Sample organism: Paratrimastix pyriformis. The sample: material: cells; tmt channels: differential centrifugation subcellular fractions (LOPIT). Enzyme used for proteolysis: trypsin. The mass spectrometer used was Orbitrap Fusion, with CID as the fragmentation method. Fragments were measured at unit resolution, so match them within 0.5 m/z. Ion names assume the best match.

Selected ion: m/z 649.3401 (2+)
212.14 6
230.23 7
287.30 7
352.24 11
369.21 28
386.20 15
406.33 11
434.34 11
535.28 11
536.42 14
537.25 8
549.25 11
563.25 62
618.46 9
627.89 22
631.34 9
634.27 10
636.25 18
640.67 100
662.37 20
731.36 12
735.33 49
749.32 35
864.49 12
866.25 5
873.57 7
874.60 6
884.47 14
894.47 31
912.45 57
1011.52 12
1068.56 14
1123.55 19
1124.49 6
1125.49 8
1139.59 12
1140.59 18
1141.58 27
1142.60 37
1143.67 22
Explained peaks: y3 +PNR at 386.20, y4 +Y at 549.25, y5 +S at 636.25, y6 +V at 735.33, y7 +E at 864.49, y8 +F at 1011.52, b1 +(tmt)-G at 287.30, b2 +F at 434.34, b3 +E at 563.25, b4 +V at 662.37, b5 +S at 749.32, b6 +Y at 912.45, b8 +PN at 1123.55, y3-NH3 at 369.21, b5-H2O at 731.36, b6-H2O at 894.47, a2 at 406.33, a3 at 535.28, a6 at 884.47, prec-H2O^2 at 640.67, b8 13C at 1124.49
Candidate: (tmt)-GFEVSYPNR, 99%
Chemical formula: C56[13C]4H89N14[15N]O17; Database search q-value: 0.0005; Protein: Defective in cullin neddylation protein (PAPYR_654, A0ABQ8UU55); Protein positions: 85-93; Organism: Paratrimastix pyriformis; Stretches of unproven order: P7-N8